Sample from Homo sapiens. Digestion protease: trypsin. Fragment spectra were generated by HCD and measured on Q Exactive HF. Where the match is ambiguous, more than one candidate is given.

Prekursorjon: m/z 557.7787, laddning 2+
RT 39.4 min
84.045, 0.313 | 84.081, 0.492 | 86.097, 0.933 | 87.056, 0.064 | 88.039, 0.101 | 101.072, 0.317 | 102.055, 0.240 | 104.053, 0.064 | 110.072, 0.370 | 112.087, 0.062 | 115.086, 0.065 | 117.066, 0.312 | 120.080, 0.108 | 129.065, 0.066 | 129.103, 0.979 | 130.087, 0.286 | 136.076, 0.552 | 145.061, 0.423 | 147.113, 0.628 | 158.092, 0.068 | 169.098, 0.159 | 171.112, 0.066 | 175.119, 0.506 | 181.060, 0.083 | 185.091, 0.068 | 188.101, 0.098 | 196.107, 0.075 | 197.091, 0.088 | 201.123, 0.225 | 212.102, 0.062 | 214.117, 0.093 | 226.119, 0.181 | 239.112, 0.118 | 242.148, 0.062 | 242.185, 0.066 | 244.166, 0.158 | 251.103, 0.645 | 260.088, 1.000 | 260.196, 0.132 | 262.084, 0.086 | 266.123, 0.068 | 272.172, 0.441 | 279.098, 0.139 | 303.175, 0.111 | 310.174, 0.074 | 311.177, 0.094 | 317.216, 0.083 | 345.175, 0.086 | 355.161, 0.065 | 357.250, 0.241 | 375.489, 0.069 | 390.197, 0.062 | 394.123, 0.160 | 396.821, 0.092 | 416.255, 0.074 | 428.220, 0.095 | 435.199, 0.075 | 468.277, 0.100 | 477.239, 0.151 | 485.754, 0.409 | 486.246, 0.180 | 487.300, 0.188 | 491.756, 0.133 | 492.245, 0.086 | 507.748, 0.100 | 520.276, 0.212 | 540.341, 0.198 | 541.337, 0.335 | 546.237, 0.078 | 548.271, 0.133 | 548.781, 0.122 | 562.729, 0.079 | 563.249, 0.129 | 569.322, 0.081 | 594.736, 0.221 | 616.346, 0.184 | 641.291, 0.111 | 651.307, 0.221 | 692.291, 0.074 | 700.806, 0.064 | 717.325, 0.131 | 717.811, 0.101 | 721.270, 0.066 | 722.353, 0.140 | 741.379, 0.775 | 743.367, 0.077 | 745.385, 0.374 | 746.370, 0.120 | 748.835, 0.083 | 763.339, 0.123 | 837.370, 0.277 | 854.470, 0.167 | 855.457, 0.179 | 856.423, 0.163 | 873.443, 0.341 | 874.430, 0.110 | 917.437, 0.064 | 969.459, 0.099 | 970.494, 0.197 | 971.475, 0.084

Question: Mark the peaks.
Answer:
m/z 84.045: imm E-H2O
m/z 86.097: imm L/I
m/z 101.072: imm Q
m/z 102.055: imm E
m/z 112.087: imm R-NH3
m/z 117.066: a1
m/z 145.061: b1
m/z 158.092: y1-NH3
m/z 175.119: y1
m/z 214.117: a2
m/z 303.175: y2
m/z 355.161: int PQE
m/z 416.255: y3
m/z 428.220: y7-H2O++
m/z 477.239: y8-NH3++
m/z 485.754: y8++
m/z 487.300: y4
m/z 548.781: p-H2O++
m/z 616.346: y5
m/z 745.385: y6
m/z 856.423: y7-NH3
m/z 873.443: y7
m/z 970.494: y8

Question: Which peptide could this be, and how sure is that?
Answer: [+57.0215]-SPQEEALQR, probability 90%

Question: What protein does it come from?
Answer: Rho guanine nucleotide exchange factor 2 (ARHGEF2, Q92974), residues 733 to 741.